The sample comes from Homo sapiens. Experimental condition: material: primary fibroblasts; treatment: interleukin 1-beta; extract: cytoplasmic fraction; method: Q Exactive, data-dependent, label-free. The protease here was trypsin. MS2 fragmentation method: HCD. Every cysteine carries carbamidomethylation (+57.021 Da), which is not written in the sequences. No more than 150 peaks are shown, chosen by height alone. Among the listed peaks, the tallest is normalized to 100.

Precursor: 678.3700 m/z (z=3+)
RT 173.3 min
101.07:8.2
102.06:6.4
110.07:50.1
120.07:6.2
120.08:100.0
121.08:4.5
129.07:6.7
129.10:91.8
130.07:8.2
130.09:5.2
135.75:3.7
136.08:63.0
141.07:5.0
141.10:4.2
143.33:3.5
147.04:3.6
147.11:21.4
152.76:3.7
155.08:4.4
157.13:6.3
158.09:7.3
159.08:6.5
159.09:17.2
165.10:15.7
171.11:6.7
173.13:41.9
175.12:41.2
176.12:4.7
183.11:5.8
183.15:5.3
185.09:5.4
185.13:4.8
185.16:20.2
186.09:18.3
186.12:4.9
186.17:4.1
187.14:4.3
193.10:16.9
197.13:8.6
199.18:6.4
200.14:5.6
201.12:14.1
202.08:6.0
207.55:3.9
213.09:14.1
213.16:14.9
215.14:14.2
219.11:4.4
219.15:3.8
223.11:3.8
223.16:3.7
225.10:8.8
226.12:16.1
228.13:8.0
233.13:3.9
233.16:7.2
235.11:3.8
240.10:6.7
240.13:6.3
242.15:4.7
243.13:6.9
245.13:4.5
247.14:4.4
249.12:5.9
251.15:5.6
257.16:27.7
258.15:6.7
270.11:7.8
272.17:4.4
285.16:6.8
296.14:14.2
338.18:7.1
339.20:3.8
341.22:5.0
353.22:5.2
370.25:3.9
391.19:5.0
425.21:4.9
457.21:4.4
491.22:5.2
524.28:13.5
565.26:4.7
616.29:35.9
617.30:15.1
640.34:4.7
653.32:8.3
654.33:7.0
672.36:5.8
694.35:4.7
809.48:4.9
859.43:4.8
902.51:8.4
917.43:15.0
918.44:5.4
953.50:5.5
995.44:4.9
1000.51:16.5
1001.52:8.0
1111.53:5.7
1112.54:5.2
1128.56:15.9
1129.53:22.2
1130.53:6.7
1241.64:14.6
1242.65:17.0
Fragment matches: 175.12 -> y1 +R, 338.18 -> y2 +Y, 425.21 -> y3 +S, 524.28 -> y4 +V, 653.32 -> y5 +E, 1000.51 -> y8 +SFL, 1128.56 -> y9 +Q, 1241.64 -> y10 +L, 129.07 -> b2 +AG, 186.09 -> b3 +G, 285.16 -> b4 +V, 1111.53 -> y9-NH3, 101.07 -> a2, 158.09 -> a3, 257.16 -> a4, 672.36 -> parent-H2O+++, 240.13 -> int. VAS-H2O, 258.15 -> int. VAS, 296.14 -> int. ASH, 102.06 -> imm(E), 110.07 -> imm(H), 120.08 -> imm(F), 136.08 -> imm(Y), 121.08 -> imm(F) iso1, 176.12 -> y1 iso1, 1001.52 -> y8 iso1, 1112.54 -> y9-NH3 iso1, 1242.65 -> y10 iso1
First choice: AGGVLVASHLQSFLEVSYR (0.90)
Mods: none
Cleavages seen: 11 of 18